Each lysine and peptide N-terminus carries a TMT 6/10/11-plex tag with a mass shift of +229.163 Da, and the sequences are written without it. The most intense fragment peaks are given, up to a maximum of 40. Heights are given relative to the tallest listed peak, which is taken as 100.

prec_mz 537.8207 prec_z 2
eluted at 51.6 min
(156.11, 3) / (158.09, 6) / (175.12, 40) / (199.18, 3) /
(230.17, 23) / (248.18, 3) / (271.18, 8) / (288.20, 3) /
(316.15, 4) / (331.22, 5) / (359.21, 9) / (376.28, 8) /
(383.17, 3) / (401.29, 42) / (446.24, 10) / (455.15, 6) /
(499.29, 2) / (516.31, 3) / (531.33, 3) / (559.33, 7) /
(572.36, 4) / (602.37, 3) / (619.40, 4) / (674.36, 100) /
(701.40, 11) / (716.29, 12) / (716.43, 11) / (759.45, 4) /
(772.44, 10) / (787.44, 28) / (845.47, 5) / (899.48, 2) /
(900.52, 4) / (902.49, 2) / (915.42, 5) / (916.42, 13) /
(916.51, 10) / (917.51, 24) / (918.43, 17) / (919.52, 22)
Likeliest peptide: ESIDIIR, 0.98
PTMs: only the fixed ones | Formula: C44[13C]4H84N11[15N]O15 | Monoisotopic mass: 1073.6284 Da | Protein match: Ornithine aminotransferase, mitochondrial (Oat, Q9VW26) | Location: 419-425 | Species: Drosophila melanogaster | Stretches of unproven order: none
Annotated peaks:
ion	m/z
y1-NH3+	158.09
y1+	175.12
intact tag	230.17
y2-NH3+	271.18
y2+	288.20
int(SID)	316.15
a1+	331.22
b1+	359.21
y3+	401.29
b2+	446.24
y4-NH3+	499.29
y4+	516.31
a3+	531.33
b3+	559.33
b4+	674.36
y6+	716.43
a5+	759.45
b5+	787.44
b6+	900.52

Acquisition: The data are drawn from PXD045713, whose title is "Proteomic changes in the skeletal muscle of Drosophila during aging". The sample comes from Drosophila melanogaster. Sample conditions: run type: fraction series; strain: w1118; material: thorax (skeletal muscle), male; mixed conditions: age 1 week and 8 weeks; fraction: 8. The peptides result from digestion with trypsin. MS/MS on Orbitrap Fusion, fragmentation by HCD.